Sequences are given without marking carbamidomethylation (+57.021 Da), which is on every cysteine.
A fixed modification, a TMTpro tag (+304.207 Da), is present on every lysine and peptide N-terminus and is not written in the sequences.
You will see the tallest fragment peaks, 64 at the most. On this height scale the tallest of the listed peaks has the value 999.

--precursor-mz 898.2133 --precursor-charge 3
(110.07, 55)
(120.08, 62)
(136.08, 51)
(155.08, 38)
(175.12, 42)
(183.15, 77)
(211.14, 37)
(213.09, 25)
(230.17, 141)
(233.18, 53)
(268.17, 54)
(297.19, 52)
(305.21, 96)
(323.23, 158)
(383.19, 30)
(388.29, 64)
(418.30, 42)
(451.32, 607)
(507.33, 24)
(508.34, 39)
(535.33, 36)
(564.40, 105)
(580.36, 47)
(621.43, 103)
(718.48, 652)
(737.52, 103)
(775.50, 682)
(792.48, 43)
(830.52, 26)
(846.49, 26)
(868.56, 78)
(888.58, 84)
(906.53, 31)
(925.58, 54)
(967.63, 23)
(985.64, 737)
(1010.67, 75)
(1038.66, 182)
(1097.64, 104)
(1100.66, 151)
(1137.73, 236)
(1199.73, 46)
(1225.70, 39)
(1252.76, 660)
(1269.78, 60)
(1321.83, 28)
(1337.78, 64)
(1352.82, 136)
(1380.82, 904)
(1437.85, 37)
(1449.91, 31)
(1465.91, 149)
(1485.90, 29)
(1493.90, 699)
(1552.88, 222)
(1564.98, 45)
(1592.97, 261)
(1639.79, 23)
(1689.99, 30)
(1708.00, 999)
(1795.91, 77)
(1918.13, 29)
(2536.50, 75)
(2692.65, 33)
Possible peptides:
- KMGLVDQLVDPLGPGIK (99%)
Precursor mass error: +0.1 ppm; Explained intensity: 82%; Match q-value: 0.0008; Protein: Trifunctional enzyme subunit alpha, mitochondrial (HADHA, A0A9F2NGY9); Location: 220-236; Organism: Python bivittatus; Order not shown by the fragments: none
Matched peaks: 155.08 = internal-GP, 183.15 = internal-PL-CO, 211.14 = internal-PL, 213.09 = internal-DP, 268.17 = internal-PLG, 305.21 = whole tag, 383.19 = internal-DPLG, 451.32 = y1, 535.33 = internal-PLGPGI, 564.40 = y2, 621.43 = y3, 718.48 = y4, 737.52 = b1, 775.50 = y5, 868.56 = b2, 888.58 = y6, 925.58 = b3, 985.64 = y7, 1010.67 = a4, 1038.66 = b4, 1100.66 = y8, 1137.73 = b5, 1199.73 = y9, 1252.76 = b6, 1352.82 = a7, 1380.82 = b7, 1465.91 = a8, 1493.90 = b8, 1564.98 = a9, 1592.97 = b9, 1689.99 = b10-H2O, 1708.00 = b10, 1918.13 = b12, 2692.65 = precursor

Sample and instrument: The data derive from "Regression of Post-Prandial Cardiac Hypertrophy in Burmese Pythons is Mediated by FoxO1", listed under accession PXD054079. Origin (species): Python bivittatus. The sample: material: heart ventricle tissue; mixed: pooled feeding timepoints (TMT multiplex). Enzymatic digestion was performed using trypsin. Spectra from Q Exactive HF-X. Processing: isotope clusters collapsed and converted to charge 1; other peaks left as measured.